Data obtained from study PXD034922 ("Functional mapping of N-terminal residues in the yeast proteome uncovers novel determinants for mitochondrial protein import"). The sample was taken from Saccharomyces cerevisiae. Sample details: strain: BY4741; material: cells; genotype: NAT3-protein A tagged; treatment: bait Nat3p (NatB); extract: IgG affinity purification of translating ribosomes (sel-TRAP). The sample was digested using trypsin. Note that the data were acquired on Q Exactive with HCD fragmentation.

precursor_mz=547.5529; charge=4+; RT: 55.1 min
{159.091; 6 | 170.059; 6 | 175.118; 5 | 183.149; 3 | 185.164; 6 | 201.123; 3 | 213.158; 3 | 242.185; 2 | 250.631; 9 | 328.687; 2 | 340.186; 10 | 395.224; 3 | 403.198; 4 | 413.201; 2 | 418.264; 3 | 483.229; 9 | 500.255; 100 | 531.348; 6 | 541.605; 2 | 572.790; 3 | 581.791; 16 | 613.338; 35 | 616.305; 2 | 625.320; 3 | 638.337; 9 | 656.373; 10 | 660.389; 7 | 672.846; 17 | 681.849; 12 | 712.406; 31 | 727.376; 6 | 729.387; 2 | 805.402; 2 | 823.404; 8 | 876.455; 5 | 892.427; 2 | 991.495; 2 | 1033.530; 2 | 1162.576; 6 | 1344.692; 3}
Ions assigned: y4 (500.255); y5 (613.338); y6 (712.406); b12-H2O++ (672.846); b10++ (581.791); b12++ (681.849); internal PLE (340.186); y4++ (250.631); b11++ (638.337); y4-NH3 (483.229); b7 (823.404); b10 (1162.576); internal IV-CO (185.164); y1 (175.118); y3 (403.198); internal IV (213.158); b10-H2O++ (572.790); b12-H2O (1344.692); internal LS (201.123); b13-H2O++ (729.387); b9 (1033.530)
Candidates:
#1 DKQNHLSPLEISIVLPNNR, almost certain
Mods: none
Theoretical neutral mass: 2186.1808 Da
Error: +0.8 ppm
Source protein: Transcriptional regulatory protein TOD6 (TOD6, P34219)
Measured neutral mass: 2186.182 Da